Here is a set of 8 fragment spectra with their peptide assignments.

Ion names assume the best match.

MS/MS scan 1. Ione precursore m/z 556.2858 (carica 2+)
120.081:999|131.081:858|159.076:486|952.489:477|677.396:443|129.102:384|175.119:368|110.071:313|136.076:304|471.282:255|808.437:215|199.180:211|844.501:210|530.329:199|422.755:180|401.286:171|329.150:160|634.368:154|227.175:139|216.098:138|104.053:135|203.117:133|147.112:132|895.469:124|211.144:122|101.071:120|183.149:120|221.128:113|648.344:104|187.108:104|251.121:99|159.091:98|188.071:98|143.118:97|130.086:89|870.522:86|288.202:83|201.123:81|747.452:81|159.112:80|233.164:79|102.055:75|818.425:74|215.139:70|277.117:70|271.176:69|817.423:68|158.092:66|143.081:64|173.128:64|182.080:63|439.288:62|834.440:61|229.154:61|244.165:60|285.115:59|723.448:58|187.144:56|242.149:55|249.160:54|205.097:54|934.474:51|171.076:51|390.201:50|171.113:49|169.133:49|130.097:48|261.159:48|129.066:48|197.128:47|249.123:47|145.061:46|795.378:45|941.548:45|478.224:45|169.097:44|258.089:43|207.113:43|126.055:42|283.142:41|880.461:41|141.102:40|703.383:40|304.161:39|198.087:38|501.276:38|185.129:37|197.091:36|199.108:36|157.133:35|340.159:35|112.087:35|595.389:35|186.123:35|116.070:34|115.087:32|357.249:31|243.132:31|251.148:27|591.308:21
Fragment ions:
120.081  Imm-F
131.081  a2
159.076  b2
952.489  y8
677.396  y5
175.119  y1
808.437  y6
199.180  internal LL-CO
530.329  y4
401.286  y3
227.175  internal LL
216.098  b3
104.053  Imm-M
895.469  y7
101.071  internal AG-CO
288.202  y2
102.055  Imm-E
215.139  internal EL-CO
277.117  internal FE
271.176  y2-NH3
158.092  y1-NH3
934.474  y8-H2O
390.201  internal FEL
129.066  internal AG
249.123  internal FE-CO
145.061  internal GS
198.087  b3-H2O
112.087  Imm-R-NH3
243.132  internal EL
Interpretation: SAGSMFELLR picked at isotope +1 (99%)
Modified residues: none | Molecular formula: C48H79N13O15S | Protein: Dishevelled associated activator of morphogenesis, isoform D (DAAM, M9MSM5) | Residues: 675-684 | Observed mass: 1110.557 Da (M+1 peak)

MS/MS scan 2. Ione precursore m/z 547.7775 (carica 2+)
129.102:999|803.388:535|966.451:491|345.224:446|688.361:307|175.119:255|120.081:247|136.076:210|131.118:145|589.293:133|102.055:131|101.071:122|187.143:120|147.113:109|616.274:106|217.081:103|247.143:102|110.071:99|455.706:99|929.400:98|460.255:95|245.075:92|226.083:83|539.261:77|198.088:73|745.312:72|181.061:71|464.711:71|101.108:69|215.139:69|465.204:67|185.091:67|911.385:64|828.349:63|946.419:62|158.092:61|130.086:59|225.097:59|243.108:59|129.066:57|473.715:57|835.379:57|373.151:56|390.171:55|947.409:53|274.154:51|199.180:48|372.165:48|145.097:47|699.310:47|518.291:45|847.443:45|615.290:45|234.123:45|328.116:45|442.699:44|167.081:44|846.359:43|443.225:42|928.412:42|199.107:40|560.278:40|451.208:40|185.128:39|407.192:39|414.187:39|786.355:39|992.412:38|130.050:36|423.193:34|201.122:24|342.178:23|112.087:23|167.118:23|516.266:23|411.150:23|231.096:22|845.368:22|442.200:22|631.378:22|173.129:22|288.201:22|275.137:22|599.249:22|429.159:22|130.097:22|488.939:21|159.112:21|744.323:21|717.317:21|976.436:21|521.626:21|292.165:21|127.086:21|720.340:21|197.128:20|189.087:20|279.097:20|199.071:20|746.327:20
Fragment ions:
803.388  y7
966.451  y8
345.224  y3
688.361  y6
175.119  y1
136.076  Imm-Y
589.293  y5
102.055  Imm-E
460.255  y4
539.261  precursor-NH3++
101.108  a1
158.092  y1-NH3
274.154  b2-H2O
443.225  y4-NH3
407.192  b3
786.355  y7-NH3
112.087  Imm-R-NH3
288.201  y2
275.137  b2-NH3
292.165  b2
Interpretation: KYDVEDGLR (99%)
Modified residues: none | Molecular formula: C47H75N13O17 | Error: +0.1 ppm | Observed mass: 1093.540 Da

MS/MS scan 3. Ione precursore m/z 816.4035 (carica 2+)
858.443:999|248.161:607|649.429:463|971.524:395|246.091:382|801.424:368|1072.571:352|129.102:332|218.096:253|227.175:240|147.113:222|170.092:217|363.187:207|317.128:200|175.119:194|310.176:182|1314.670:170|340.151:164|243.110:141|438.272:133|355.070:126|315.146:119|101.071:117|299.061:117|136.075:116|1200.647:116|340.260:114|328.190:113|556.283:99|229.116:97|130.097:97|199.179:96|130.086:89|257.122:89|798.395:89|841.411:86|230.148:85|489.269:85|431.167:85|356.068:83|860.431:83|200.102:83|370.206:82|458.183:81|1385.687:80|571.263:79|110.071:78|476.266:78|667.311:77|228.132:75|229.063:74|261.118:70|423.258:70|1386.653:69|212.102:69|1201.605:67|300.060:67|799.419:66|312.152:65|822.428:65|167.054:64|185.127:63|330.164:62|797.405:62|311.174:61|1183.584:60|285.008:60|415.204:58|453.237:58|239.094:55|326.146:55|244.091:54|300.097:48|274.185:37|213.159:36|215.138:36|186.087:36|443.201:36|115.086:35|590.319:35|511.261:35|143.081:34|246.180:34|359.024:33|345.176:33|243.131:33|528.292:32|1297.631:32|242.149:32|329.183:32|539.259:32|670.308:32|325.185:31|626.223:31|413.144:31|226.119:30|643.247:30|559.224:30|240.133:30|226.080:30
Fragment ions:
858.443  y8
971.524  y9
246.091  b2
801.424  y7
1072.571  y10
218.096  a2
317.128  b3
175.119  y1
1314.670  y12
101.071  Imm-Q
1200.647  y11
841.411  y8-NH3
489.269  y4
431.167  b4
1385.687  y13
229.063  b2-NH3
1183.584  y11-NH3
300.097  b3-NH3
274.185  y2
590.319  y5
1297.631  y12-NH3
643.247  b6-NH3
559.224  b5
Interpretation: NMANQTLGPNTTNVR picked at isotope +1 (99%)
Modified residues: none | Molecular formula: C65H111N23O24S | Protein: Nuclear pore complex protein Nup154 (Nup154, Q9V463) | Residues: 586-600 | Observed mass: 1630.792 Da (M+1 peak)

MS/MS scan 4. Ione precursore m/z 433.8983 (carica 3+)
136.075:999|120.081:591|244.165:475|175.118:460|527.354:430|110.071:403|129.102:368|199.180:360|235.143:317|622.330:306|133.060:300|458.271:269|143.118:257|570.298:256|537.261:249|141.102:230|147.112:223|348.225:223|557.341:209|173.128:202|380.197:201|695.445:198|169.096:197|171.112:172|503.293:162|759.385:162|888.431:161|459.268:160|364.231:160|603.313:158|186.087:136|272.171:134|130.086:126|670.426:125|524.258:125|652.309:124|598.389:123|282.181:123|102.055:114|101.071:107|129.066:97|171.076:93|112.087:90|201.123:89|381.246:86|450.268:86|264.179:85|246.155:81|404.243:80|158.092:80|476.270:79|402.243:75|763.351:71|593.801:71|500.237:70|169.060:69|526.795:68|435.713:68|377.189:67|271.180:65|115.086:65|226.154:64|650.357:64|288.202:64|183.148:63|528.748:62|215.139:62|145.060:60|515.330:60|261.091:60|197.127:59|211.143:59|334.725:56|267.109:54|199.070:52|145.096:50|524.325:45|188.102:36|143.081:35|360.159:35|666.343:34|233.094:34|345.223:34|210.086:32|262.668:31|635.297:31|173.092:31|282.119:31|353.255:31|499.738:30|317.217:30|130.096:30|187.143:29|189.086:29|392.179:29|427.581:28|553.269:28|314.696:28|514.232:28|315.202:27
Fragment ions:
136.075  Imm-Y
175.118  y1
110.071  Imm-H
199.180  a2
622.330  y5
537.261  y9++
380.197  y6++
759.385  y6
888.431  y7
459.268  y4
102.055  Imm-E
101.071  Imm-Q
112.087  Imm-R-NH3
246.155  y2
158.092  y1-NH3
593.801  y10++
500.237  y8-NH3++
435.713  y7-H2O++
528.748  y9-NH3++
345.223  y3
499.738  y8-H2O++
Interpretation: IIGQEHYNVAR (99%)
Modified residues: none | Molecular formula: C57H90N18O17 | Error: -0.0 ppm | Observed mass: 1298.673 Da

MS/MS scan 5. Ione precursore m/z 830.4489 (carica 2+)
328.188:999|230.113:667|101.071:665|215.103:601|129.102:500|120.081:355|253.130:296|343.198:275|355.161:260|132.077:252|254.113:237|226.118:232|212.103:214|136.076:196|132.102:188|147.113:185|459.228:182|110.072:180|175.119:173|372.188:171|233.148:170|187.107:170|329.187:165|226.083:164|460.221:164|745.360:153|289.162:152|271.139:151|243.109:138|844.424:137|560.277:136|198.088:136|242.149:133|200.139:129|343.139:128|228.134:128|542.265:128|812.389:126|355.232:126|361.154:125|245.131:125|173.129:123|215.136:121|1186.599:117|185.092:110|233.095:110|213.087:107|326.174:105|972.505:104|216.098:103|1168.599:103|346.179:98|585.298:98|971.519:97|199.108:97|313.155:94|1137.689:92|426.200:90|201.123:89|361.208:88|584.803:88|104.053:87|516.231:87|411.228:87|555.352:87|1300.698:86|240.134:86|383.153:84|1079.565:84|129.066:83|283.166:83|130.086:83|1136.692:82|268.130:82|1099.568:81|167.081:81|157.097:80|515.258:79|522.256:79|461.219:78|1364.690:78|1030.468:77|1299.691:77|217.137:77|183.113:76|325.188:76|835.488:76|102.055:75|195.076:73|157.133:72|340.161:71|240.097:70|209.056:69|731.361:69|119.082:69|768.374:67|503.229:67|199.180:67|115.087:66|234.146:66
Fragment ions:
101.071  Imm-Q
343.198  y3-H2O
132.102  y1
233.148  y2
215.136  y2-H2O
1186.599  b11
1168.599  b11-H2O
585.298  b11-NH3++
971.519  b9
361.208  y3
584.803  b11-H2O++
555.352  b5
1300.698  b12 isotope
1099.568  b10
1299.691  b12
102.055  Imm-E
Interpretation: KLAELNSSQQSIQTL (90%)
Modified residues: none | Molecular formula: C70H122N20O26 | Error: -0.4 ppm | Observed mass: 1658.883 Da

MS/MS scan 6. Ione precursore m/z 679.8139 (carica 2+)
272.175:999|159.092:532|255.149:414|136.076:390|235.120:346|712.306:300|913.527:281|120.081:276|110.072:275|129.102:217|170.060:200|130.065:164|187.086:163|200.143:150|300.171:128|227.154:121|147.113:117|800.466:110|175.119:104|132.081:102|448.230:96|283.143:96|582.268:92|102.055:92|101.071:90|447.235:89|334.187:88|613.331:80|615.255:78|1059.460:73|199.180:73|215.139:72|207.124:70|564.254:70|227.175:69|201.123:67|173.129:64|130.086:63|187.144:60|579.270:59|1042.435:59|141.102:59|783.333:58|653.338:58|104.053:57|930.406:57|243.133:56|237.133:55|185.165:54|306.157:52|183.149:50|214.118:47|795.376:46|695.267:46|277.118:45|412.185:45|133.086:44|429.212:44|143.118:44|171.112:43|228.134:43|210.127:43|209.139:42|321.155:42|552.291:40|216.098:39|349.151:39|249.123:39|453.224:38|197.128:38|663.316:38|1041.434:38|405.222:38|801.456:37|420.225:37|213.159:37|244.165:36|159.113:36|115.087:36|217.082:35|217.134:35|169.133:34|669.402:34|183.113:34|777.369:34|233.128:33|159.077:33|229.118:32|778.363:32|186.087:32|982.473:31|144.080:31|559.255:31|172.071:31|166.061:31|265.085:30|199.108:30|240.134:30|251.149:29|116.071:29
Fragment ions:
272.175  a2
159.092  Imm-W
712.306  y6
120.081  Imm-F
110.072  Imm-H
300.171  b2
448.230  internal PHVN
102.055  Imm-E
334.187  internal PHV
615.255  y5
1059.460  y9
579.270  internal PHVNM
1042.435  y9-NH3
104.053  Imm-M
930.406  y8
306.157  internal APH
429.212  b3
453.224  internal FAPH
1041.434  y9-H2O
405.222  internal APHV
265.085  y2
Interpretation: WIEFAPHVNMD (85%)
Modified residues: none | Molecular formula: C63H87N15O17S | Error: +0.5 ppm | Protein: NADH dehydrogenase [ubiquinone] 1 alpha subcomplex subunit 12 (ND-B17.2, Q9VQD7) | Residues: 64-74 | Observed mass: 1357.613 Da

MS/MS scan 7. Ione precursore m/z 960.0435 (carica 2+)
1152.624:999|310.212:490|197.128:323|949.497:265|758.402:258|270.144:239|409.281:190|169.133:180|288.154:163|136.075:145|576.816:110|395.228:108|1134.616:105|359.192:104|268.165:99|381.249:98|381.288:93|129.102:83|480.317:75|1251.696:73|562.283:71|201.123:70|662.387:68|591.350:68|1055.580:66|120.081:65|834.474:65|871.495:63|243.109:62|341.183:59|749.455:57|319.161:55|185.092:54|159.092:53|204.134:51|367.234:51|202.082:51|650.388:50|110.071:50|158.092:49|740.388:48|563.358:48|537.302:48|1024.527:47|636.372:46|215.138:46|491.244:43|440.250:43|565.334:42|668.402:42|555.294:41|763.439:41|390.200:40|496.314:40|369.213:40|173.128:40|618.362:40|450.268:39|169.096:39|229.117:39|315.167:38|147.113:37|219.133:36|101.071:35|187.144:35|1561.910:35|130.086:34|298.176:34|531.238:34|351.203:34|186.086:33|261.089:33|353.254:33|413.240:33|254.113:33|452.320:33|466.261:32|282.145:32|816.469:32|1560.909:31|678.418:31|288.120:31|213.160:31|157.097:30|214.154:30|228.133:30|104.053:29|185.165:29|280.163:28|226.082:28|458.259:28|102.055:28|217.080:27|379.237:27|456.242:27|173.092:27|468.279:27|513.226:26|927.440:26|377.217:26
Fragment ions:
1152.624  y12
310.212  internal PVL
758.402  y8
270.144  b3-H2O
409.281  internal PVLV
288.154  b3
576.816  y12++
395.228  internal PPSL
1134.616  y12-H2O
359.192  b4
268.165  internal APV
381.249  internal IAPV
129.102  y1-H2O
1251.696  y13
562.283  y6
591.350  internal PPSLPV
1055.580  y11
871.495  y9
341.183  b4-H2O
749.455  b8-H2O
319.161  y3
204.134  y2
650.388  b7-H2O
740.388  y8-H2O
537.302  b6-H2O
491.244  y5
440.250  internal PVATA
565.334  internal PSLPVA
668.402  b7
390.200  y4
369.213  internal SIAP
147.113  y1
1561.910  y16 isotope
130.086  y1-NH3
298.176  internal PSL
282.145  internal PPS
816.469  y17++
1560.909  y16
288.120  internal TAN[Deamidated]
280.163  internal PSL-H2O
456.242  b5
Interpretation: SSIAPVLVPPSLPVATAN[Deamidated]GK (98%)
Modified residues: deamidation on N18 | Molecular formula: C87H147N21O27 | Error: -2.6 ppm | Protein: UpSET, isoform A (upSET, Q9VUB5) | Residues: 2544-2563 | Observed mass: 1918.072 Da

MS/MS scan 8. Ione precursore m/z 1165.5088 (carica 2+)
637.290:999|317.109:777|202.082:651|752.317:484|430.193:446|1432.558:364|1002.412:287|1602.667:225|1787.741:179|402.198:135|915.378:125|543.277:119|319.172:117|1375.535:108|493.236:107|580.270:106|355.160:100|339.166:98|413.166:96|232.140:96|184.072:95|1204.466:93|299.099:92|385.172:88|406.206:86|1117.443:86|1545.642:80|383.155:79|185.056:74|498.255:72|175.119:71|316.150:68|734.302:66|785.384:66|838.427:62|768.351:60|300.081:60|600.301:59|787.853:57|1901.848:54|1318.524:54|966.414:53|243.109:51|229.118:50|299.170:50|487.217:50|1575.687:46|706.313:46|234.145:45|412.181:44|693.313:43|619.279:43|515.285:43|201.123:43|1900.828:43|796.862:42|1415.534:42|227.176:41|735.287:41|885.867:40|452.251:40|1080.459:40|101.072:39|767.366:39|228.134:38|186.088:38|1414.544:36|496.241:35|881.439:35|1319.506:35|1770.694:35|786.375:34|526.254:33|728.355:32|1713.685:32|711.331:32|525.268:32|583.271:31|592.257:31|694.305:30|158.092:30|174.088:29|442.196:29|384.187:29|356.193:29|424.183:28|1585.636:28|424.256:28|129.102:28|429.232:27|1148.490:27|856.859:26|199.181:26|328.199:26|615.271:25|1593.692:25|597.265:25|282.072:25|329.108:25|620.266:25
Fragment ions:
637.290  y7
317.109  b3
202.082  b2
752.317  y8
430.193  b4
1432.558  y15
1002.412  y10
1602.667  y17
1787.741  y19
402.198  a4
915.378  y9
543.277  b5
319.172  y3
1375.535  y14
493.236  y5
580.270  y6
413.166  b4-NH3
232.140  y2
184.072  b2-H2O
1204.466  y12
299.099  b3-H2O
406.206  y4
1117.443  y11
1545.642  y16
185.056  b2-NH3
175.119  y1
316.150  internal SDI
734.302  y8-H2O
785.384  b8
768.351  b8-NH3
300.081  b3-NH3
600.301  b6
1318.524  y13
243.109  internal GQG
229.118  internal DI
299.170  internal LGQ
412.181  b4-H2O
619.279  y7-H2O
515.285  a5
201.123  internal DI-CO
1900.828  y20
1415.534  y15-NH3
227.176  internal IL
735.287  y8-NH3
885.867  y19-NH3++
101.072  Imm-Q
767.366  b8-H2O
228.134  internal GLG
186.088  internal GQ
1414.544  y15-H2O
881.439  b9-NH3
526.254  b5-NH3
728.355  b7
1713.685  y18-NH3
711.331  b7-NH3
525.268  b5-H2O
583.271  b6-NH3
158.092  y1-NH3
174.088  a2
356.193  internal LGQG
1585.636  y17-NH3
429.232  internal SDIL
856.859  y18-H2O++
199.181  internal IL-CO
620.266  y7-NH3
Interpretation: NSDILGQGLGGNSDSYN[Deamidated]GSSSSGR (99%)
Modified residues: deamidation on N17 | Molecular formula: C91H144N30O42 | Error: -1.0 ppm | Observed mass: 2329.003 Da

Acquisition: organism=Drosophila melanogaster. Protein cleavage by trypsin. Fragmentation by HCD; spectra measured on Q Exactive.